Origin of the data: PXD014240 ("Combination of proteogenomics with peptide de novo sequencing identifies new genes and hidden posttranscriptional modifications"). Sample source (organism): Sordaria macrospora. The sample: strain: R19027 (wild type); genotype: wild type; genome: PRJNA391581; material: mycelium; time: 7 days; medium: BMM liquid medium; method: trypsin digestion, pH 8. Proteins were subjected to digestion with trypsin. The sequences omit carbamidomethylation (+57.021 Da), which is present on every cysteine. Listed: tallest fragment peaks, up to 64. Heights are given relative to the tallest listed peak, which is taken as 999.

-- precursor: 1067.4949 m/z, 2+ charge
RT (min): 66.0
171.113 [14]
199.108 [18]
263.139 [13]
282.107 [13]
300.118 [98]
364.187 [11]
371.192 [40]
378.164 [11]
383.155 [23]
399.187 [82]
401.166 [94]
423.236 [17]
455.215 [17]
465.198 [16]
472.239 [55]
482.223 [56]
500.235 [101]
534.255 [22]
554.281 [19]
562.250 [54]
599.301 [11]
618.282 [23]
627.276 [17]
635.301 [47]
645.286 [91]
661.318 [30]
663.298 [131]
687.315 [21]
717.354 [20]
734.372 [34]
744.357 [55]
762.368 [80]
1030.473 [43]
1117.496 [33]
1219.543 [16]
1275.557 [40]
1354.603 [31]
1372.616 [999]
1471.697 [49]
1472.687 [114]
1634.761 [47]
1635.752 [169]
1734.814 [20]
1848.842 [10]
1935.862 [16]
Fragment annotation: 423.236 (y3) | 1030.473 (y8) | 1117.496 (y9) | 1275.557 (y11) | 1372.616 (y12) | 1471.697 (y13) | 1634.761 (y14) | 1848.842 (y16) | 1935.862 (y17) | 199.108 (b2) | 401.166 (b4) | 500.235 (b5) | 663.298 (b6) | 762.368 (b7) | 1354.603 (y12-18) | 383.155 (b4-18) | 482.223 (b5-18) | 645.286 (b6-18) | 744.357 (b7-18) | 171.113 (a2) | 472.239 (a5) | 635.301 (a6) | 734.372 (a7) | 263.139 (int(VY)) | 282.107 (int(PSD-18)) | 300.118 (int(PSD)) | 378.164 (int(DVY)) | 399.187 (int(PSDV)) | 465.198 (int(SDVY)) | 562.250 (int(PSDVY)) | 661.318 (int(PSDVYV))
Peptide call: TPSDVYVPGTSPYSMEFTR
Assignment confidence: high
Modified residues: none
Theoretical neutral mass: 2132.9725 Da
Explained intensity: 82%
Neutral mass: 2132.975 Da